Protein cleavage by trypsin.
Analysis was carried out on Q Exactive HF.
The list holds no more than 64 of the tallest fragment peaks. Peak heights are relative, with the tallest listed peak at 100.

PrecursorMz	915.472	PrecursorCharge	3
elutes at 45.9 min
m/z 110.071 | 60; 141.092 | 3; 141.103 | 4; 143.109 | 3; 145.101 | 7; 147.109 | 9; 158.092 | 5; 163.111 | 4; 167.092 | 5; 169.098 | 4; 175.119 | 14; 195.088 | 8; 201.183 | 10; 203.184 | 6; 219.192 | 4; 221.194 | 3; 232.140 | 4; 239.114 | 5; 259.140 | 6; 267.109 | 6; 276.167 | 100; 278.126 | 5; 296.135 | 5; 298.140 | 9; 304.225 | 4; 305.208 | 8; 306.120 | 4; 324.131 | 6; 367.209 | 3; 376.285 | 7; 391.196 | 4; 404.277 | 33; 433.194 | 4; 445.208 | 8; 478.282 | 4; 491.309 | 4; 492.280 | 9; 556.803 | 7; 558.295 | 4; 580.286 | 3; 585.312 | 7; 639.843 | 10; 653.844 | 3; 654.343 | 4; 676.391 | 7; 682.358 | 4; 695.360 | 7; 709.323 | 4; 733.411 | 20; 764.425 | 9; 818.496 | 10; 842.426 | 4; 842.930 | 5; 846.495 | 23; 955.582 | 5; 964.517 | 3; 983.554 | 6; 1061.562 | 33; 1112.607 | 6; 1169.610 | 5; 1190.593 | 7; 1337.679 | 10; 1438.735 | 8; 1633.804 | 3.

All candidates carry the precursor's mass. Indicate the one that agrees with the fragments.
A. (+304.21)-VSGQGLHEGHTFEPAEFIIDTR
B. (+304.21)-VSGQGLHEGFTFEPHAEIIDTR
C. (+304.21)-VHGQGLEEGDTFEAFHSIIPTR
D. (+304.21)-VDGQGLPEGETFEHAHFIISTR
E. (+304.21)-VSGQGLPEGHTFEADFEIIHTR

A. The counts of b and y ions that match are 22 for A, 14 for B, 3 for C, 3 for D and 7 for E.

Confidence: 99%
Fragment annotation: 175.119 is y1, 276.167 is y2, 391.196 is y3, 764.425 is y6, 964.517 is y8, 1061.562 is y9, 1190.593 is y10, 1337.679 is y11, 1438.735 is y12, 404.277 is b1, 491.309 is b2, 676.391 is b4, 733.411 is b5, 846.495 is b6, 983.554 is b7, 492.280 is b7 2+, 1112.607 is b8, 556.803 is b8 2+, 1169.610 is b9, 585.312 is b9 2+, 653.844 is b10 2+, 842.426 is b13 2+, 158.092 is y1-NH3, 259.140 is y2-NH3, 695.360 is b11-H2O 2+, 376.285 is a1, 818.496 is a6, 141.103 is internal-PA-CO, 167.092 is internal-GH-CO, 169.098 is internal-PA, 195.088 is internal-GH, 239.114 is internal-HT, 267.109 is internal-HE, 278.126 is internal-GHT-H2O, 296.135 is internal-GHT, 298.140 is internal-EPA, 306.120 is internal-HEG-H2O, 324.131 is internal-HEG, 445.208 is internal-FEPA, 110.071 is Imm-H, 654.343 is b10 2+ isotope, 842.930 is b13 2+ isotope